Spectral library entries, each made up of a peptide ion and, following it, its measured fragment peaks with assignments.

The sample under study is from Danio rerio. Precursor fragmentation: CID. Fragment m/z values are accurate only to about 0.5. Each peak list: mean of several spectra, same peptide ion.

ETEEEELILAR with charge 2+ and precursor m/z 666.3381
246.00 215 y2
246.80 211
324.80 100
359.00 999 y3
360.00 236
372.00 95
388.20 170
471.00 94 b4-H2O
472.20 660 y4
473.00 244
473.80 129
552.00 105
582.00 112
584.40 130
585.40 290 y5
586.40 157
600.00 94 b5-H2O
608.40 152
620.40 93
621.80 189
625.80 137
630.20 135
630.80 105
637.20 143
640.20 96
646.60 110
649.20 124
657.00 173
657.60 421 precursor-H2O^2
658.20 133
658.80 146
659.80 116
660.40 103
664.00 338
714.20 347 y6
715.40 124
729.00 228
731.20 140
747.20 99 b6
801.80 93
842.20 575 b7-H2O
843.20 403
844.40 108
845.40 97
860.20 145 b7
862.20 93
937.20 144
938.00 120
943.80 91
954.60 231
955.20 841 b8-H2O
956.20 404 b8-H2O isotope
957.40 119
972.40 121 y8
973.20 337 b8
974.40 104
1068.40 292 b9-H2O
1069.60 188 b9-H2O isotope
1086.40 193 b9
1087.20 119
1088.40 95
1101.60 135 y9
1139.20 136
1157.60 100 b10
Confidence: high

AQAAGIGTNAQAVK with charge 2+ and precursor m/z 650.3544
200.00 85 b2
418.20 75
424.20 151
495.20 195 b6-NH3
551.40 188 b7-H2O
592.20 85
630.60 109 y6
633.60 171
634.60 95
641.80 295
653.40 421 b8-NH3
731.60 157 y7
788.40 999 y8
790.60 134
901.60 95 y9
958.60 263 y10
1100.60 158 y12
1153.80 164 b13
Confidence: high